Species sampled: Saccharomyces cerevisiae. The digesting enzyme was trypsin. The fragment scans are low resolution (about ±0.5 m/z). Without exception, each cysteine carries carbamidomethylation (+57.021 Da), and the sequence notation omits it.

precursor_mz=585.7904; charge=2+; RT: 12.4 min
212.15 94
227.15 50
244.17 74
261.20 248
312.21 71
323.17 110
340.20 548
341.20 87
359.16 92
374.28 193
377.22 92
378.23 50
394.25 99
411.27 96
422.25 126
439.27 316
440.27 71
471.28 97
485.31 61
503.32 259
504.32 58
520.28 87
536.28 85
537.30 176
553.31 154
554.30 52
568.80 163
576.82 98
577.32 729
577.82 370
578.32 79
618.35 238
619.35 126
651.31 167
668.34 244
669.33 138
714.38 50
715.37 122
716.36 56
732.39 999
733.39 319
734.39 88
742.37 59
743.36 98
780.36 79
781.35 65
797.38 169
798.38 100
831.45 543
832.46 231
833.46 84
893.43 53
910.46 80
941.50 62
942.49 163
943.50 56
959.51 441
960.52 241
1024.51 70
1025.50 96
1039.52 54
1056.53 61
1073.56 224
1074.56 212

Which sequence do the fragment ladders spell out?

The uncharged mass of the precursor at m/z 585.7904 (2+) is 1169.566 Da.

y fragments, read from the C-terminus, starting with one water and one proton (19.018):
y2 261.20: +242.18 = possibly E + L/I, or K/Q + N
y3 374.28: +113.08 = L/I
y4 503.32: +129.04 = E
y5 618.35: +115.03 = D
y6 732.39: +114.04 = N
y7 831.45: +99.06 = V
y8 959.51: +128.06 = K/Q
y9 1073.56: +114.05 = N
Last y -> MH+ (whole peptide): 97.01 = P

b series, N-terminal residue first, counted from a proton (1.007):
b2 212.15: +211.14 = possibly N + P
b3 340.20: +128.05 = K/Q
b4 439.27: +99.07 = V
b5 553.31: +114.04 = N
b6 668.34: +115.03 = D
b7 797.38: +129.04 = E
b8 910.46: +113.08 = L/I
b9 1024.51: +114.05 = N
Difference between MH+ less water and the last b ion: 128.05 = K/Q

The spectrum matches PNQVNDELNK, whose calculated mass is 1169.568 Da. Caveat: nothing in these steps tells L from I or K from Q.

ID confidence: near certain, 99%
Annotated peaks:
212.15 → b(2)
244.17 → y(2)-NH3
261.20 → y(2)
312.21 → a(3)
323.17 → b(3)-NH3
340.20 → b(3)
374.28 → y(3)
411.27 → a(4)
422.25 → b(4)-NH3
439.27 → b(4)
440.27 → b(4)+i
485.31 → y(4)-H2O
503.32 → y(4)
504.32 → y(4)+i
536.28 → b(5)-NH3
537.30 → y(9)^2
553.31 → b(5)
554.30 → b(5)+i
576.82 → parent-H2O^2
618.35 → y(5)
619.35 → y(5)+i
651.31 → b(6)-NH3
668.34 → b(6)
669.33 → b(6)+i
714.38 → y(6)-H2O
715.37 → y(6)-NH3
716.36 → y(6)-NH3+i
732.39 → y(6)
733.39 → y(6)+i
780.36 → b(7)-NH3
797.38 → b(7)
798.38 → b(7)+i
831.45 → y(7)
832.46 → y(7)+i
893.43 → b(8)-NH3
910.46 → b(8)
941.50 → y(8)-H2O
942.49 → y(8)-NH3
943.50 → y(8)-NH3+i
959.51 → y(8)
960.52 → y(8)+i
1024.51 → b(9)
1056.53 → y(9)-NH3
1073.56 → y(9)